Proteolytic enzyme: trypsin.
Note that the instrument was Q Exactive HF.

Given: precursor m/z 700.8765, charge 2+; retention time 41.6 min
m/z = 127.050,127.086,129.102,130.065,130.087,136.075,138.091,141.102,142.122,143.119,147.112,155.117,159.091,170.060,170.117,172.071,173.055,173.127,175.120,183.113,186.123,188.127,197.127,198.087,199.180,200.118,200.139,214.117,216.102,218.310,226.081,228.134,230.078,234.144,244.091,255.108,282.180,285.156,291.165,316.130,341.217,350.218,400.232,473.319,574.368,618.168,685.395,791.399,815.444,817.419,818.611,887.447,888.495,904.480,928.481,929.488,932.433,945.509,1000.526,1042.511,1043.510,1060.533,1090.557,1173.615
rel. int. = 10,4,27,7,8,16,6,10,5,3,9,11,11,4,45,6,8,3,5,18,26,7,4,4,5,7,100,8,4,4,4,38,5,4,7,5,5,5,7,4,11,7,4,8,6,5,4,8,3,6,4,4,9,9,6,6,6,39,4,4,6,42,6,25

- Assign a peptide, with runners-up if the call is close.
  NLLDGGEQTLRGK
Match confidence: 99%

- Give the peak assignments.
  y1 (147.112), y4 (473.319), y5 (574.368), y8 (888.495), y9 (945.509), y10 (1060.533), y11 (1173.615), b2 (228.134), b3 (341.217), y1-H2O (129.102), y1-NH3 (130.087), y2-H2O (186.123), y6-NH3 (685.395), y9-NH3 (928.481), y10-NH3 (1043.510), a2 (200.139), internal DG (173.055), internal GGE-H2O (226.081), internal DGG (230.078), internal GGE (244.091), y9-NH3 M+1 (929.488)

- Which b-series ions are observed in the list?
  b2 and b3.